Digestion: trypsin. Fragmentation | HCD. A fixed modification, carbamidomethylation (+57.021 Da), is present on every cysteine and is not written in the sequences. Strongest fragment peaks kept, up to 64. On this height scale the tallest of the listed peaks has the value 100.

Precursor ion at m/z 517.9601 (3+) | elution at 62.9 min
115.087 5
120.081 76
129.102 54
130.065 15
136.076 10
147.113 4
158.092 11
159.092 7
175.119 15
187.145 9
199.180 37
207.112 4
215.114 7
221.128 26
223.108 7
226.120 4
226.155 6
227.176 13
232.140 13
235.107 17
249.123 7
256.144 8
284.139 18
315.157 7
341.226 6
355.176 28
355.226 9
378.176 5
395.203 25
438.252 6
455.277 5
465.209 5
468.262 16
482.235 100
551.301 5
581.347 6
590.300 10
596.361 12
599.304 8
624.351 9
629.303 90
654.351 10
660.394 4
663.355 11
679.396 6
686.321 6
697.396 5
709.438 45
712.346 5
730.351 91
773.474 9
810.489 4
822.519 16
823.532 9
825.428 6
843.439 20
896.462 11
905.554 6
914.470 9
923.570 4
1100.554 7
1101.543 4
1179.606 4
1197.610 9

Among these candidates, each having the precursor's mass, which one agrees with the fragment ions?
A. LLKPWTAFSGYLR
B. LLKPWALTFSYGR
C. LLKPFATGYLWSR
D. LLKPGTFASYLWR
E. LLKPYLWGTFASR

Answer: B
b and y ions matched: 9 for A, 18 for B, 6 for C, 6 for D and 6 for E.

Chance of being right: 0.99
Annotated peaks: 120.08 is immonium F, 136.08 is immonium Y, 158.09 is y1-NH3, 159.09 is immonium W, 175.12 is y1, 199.18 is a2, 207.11 is int(FS-CO), 215.11 is y2-NH3, 221.13 is int(TF-CO), 226.16 is int(KP), 227.18 is b2, 232.14 is y2, 235.11 is int(FS), 249.12 is int(TF), 256.14 is int(PW-CO), 284.14 is int(PW), 315.16 is y5++, 355.18 is int(PWA), 355.23 is b6++, 378.18 is y3-NH3, 395.20 is y3, 465.21 is y4-NH3, 468.26 is int(PWAL), 482.24 is y4, 590.30 is y10-H2O++, 599.30 is y10++, 629.30 is y5, 654.35 is y11-H2O++, 663.36 is y11++, 709.44 is b6, 712.35 is y6-H2O, 730.35 is y6, 822.52 is b7, 825.43 is y7-H2O, 843.44 is y7, 896.46 is y8-H2O, 905.55 is b8-H2O, 914.47 is y8, 923.57 is b8, 1100.55 is y9, 1179.61 is y10-H2O, 1197.61 is y10